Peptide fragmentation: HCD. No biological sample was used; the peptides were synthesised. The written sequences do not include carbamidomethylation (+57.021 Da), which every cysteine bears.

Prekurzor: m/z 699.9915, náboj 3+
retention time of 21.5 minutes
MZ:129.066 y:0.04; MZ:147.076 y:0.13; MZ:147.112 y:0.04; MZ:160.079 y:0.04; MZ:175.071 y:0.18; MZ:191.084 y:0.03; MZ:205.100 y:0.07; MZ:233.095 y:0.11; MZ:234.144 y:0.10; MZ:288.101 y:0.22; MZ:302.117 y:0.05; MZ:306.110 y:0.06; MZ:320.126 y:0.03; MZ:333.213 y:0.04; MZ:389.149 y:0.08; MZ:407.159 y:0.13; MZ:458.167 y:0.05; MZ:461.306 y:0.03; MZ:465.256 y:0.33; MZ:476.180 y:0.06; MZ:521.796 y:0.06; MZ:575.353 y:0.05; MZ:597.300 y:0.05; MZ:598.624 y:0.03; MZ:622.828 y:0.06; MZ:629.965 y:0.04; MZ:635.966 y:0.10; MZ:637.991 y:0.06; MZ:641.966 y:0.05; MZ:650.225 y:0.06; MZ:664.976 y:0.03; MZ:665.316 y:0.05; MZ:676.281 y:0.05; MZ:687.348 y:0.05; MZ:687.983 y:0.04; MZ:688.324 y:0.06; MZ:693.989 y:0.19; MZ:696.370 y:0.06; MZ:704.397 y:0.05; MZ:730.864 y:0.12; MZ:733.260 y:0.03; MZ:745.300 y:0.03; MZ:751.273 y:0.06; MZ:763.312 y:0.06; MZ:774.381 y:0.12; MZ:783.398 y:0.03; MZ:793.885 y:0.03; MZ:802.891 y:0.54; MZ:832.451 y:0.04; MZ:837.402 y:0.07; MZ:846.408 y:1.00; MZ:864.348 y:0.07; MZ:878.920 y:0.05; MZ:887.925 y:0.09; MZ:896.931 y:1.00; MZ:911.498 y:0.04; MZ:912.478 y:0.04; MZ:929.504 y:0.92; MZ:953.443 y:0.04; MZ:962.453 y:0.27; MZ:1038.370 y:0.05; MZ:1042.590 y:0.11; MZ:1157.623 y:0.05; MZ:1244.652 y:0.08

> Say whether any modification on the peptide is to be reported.
Negative.

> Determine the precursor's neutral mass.
From (m/z − 1.00728) × 3 we get 2096.953 Da.

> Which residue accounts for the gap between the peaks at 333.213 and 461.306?
Here the gap is 128.093, a match for lysine (K) with its residue mass of 128.095.

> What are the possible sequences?
SSMTSGSSESDIPQENKVSK
Reliability: high, 99%

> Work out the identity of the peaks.
147.112 [y1], 234.144 [y2], 333.213 [y3], 461.306 [y4], 575.353 [y5], 704.397 [y6], 832.451 [y7], 929.504 [y8], 465.256 [y8 2+], 1042.590 [y9], 521.796 [y9 2+], 1157.623 [y10], 1244.652 [y11], 622.828 [y11 2+], 687.348 [y12 2+], 730.864 [y13 2+], 774.381 [y14 2+], 802.891 [y15 2+], 846.408 [y16 2+], 896.931 [y17 2+], 962.453 [y18 2+], 641.966 [y18 3+], 175.071 [b2], 306.110 [b3], 407.159 [b4], 911.498 [y8-H2O], 912.478 [y8-NH3], 793.885 [y15-H2O 2+], 837.402 [y16-H2O 2+], 887.925 [y17-H2O 2+], 953.443 [y18-H2O 2+], 288.101 [b3-H2O], 389.149 [b4-H2O], 476.180 [b5-H2O], 1038.370 [b11-H2O], 147.076 [a2], 693.989 [prec-H2O 3+], 205.100 [int MT-CO], 233.095 [int MT], 302.117 [int SMT-H2O], 320.126 [int SMT], 597.300 [int PQENK], 696.370 [int PQENKV]